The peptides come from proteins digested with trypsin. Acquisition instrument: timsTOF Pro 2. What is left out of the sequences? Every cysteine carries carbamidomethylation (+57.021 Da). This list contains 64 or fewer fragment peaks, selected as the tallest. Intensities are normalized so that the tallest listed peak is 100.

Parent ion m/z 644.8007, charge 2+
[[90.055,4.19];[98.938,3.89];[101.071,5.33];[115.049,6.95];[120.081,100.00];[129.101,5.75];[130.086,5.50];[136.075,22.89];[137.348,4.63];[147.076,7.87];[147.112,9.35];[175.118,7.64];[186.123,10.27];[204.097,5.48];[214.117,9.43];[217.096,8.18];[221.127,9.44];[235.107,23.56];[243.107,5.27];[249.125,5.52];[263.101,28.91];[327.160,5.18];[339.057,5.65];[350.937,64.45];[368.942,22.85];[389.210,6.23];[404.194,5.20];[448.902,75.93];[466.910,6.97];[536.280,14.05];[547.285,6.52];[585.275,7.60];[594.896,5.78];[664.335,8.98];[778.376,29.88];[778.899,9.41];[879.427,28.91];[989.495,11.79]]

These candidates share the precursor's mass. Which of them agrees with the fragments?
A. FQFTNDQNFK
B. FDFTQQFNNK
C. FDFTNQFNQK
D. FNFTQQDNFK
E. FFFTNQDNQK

Option: C; peptide: FDFTNQFNQK. The b and y ions that match come to 2 for A, 4 for B, 7 for C, 1 for D and 2 for E.

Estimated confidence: 0.99
Identified fragments: 101.071 imm Q, 120.081 imm F, 129.101 y1-H2O, 130.086 y1-NH3, 147.112 y1, 235.107 a2, 243.107 internal-NQ, 263.101 b2, 389.210 y3, 536.280 y4, 664.335 y5, 778.376 y6, 879.427 y7